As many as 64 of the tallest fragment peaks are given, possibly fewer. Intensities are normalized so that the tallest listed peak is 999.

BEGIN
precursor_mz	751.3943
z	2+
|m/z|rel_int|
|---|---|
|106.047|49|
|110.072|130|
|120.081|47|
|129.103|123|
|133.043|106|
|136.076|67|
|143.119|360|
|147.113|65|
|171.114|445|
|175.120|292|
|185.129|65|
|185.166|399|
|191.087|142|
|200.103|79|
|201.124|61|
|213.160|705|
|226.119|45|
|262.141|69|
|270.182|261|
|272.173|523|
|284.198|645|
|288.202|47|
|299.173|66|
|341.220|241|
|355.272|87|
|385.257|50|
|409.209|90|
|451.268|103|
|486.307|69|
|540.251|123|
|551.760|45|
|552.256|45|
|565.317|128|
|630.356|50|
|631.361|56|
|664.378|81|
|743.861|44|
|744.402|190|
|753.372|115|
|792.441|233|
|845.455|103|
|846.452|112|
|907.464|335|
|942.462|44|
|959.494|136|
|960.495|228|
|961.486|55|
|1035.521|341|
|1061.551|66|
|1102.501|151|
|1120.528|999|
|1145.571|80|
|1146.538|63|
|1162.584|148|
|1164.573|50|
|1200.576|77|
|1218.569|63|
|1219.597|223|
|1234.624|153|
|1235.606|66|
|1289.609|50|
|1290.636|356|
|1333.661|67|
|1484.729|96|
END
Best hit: VLAVC[+57.0215]NTNGSTIPR (0.99)
Modified residues: carbamidomethylation on C5; Formula: C62H108N20O21S; Explained intensity: 33%; Backbone bonds with an ion: 10 of 13; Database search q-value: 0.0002; From protein: Glutamine--fructose-6-phosphate aminotransferase [isomerizing] (glmS3, A0ABY3Z585); Residues: 372-385; Protein's organism: Streptomyces rimosus; Observed mass: 1500.774 Da; Order not shown by the fragments: V1-L2, V4-C5, G9-S10
Fragment assignments:
175.12 → y_1 +R
272.17 → y_2 +P
385.26 → y_3 +I
486.31 → y_4 +T
630.36 → y_6 +GS
744.40 → y_7 +N
845.46 → y_8 +T
959.49 → y_9 +N
213.16 → b_2 +VL
284.20 → b_3 +A
942.46 → y_9-17
1102.50 → y_10-17
1200.58 → y_11-18
185.17 → a_2
133.04 → imm C(cam)

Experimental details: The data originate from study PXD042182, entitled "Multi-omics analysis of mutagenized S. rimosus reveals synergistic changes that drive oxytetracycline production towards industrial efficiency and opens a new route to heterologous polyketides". Species sampled: Streptomyces rimosus subsp. rimosus. Peptides were produced with trypsin as the protease. For these measurements the instrument was Q Exactive HF. Peaks come from MaxQuant's processed lists, in which most multiply charged fragments are given as 1+.